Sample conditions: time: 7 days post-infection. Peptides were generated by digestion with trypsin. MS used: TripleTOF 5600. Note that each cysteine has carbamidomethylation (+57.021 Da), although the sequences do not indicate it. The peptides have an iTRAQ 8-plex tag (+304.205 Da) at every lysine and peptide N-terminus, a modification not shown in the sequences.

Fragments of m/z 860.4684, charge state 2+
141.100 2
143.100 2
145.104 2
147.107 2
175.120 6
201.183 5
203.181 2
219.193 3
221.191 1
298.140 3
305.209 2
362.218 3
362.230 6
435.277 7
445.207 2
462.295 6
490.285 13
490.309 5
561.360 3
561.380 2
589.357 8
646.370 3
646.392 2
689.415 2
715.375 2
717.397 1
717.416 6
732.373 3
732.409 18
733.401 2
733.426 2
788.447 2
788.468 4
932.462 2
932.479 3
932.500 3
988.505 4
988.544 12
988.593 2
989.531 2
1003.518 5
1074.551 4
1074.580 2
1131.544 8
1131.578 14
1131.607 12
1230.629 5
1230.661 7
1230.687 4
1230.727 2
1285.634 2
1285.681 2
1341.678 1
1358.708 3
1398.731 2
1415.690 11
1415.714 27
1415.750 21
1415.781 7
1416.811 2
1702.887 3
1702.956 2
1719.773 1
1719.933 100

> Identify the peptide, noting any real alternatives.
GQVGAAAEPAEFIR (prob. 99%)

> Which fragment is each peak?
p = 1719.933; b12-NH3 = 1415.714; y6 = 732.409; y11 = 1131.578; b2 = 490.285; b8 = 988.544; b3 = 589.357; y3 = 435.277; y12 = 1230.661; b1 = 362.230; a2 = 462.295; y1 = 175.120; b5 = 717.416; y9 = 1003.518; y10 = 1074.551; AEP internal = 298.140; y13 = 1358.708; a3 = 561.360; y8 = 932.479; b4 = 646.392; b6 = 788.447; PAEF internal = 445.207; y6-NH3 = 715.375; b11 = 1285.681; y13-NH3 = 1341.678

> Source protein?
Tetratricopeptide repeat domain 9 (A0ABI7Y1C9), residues 310 to 323; it is shared, with other genes numbering 2.

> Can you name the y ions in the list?
y1, y3, y6, y8, y9, y10, y11, y12 and y13.

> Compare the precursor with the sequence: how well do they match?
Calc. m/z 860.4702, error -2.1 ppm.